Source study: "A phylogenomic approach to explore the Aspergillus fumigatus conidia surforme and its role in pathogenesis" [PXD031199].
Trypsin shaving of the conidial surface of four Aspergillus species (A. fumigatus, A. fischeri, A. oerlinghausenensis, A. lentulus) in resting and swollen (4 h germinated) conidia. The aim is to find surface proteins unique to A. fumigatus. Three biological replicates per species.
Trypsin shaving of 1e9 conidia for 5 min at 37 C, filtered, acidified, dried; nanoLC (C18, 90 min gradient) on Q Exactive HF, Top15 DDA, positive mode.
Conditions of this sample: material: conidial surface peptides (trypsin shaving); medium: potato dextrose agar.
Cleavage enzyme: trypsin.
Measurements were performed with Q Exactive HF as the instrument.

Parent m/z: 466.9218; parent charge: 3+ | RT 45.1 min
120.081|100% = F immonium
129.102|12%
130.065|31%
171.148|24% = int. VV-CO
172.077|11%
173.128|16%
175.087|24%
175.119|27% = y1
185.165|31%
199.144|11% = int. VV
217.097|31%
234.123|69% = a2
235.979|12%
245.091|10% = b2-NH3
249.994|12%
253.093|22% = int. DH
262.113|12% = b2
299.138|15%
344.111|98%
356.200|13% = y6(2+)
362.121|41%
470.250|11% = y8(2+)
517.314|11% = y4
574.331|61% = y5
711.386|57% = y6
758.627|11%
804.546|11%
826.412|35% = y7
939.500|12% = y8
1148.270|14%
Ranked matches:
1. NFVVIDHGQTLR, 0.99
PTMs: none
Formula: C62H99N19O18
Theoretical neutral mass: 1397.7415 Da
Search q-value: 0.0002
Residues the ladder does not order: N1-F2, Q9-L11